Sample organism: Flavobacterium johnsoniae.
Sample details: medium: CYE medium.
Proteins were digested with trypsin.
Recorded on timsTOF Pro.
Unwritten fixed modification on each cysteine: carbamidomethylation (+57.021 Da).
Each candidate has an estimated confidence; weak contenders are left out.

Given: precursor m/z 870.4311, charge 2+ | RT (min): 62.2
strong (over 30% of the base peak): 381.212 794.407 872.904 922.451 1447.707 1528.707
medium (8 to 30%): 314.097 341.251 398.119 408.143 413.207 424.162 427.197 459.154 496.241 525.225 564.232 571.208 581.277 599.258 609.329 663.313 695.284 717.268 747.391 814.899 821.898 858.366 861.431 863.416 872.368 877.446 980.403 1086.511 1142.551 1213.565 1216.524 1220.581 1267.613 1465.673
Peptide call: LVGVDNGYQANLDSFK [probable]
Modifications: none
Elemental formula: C77H118N20O26
Calculated monoisotopic mass: 1738.8526 Da
Intensity explained: 21%
Source protein: Glycoside hydrolase (BKM63_19705, A0A1J7BN92)
Measured neutral mass: 1738.848 Da
Residues whose order the peaks leave open: L1-N6, G7-Y8, A10-N11, S14-K16
Labelled peaks:
381.212,y3
496.241,y4
609.329,y5
794.407,y7
922.451,y8
1142.551,y10
861.431,precursor-H2O^2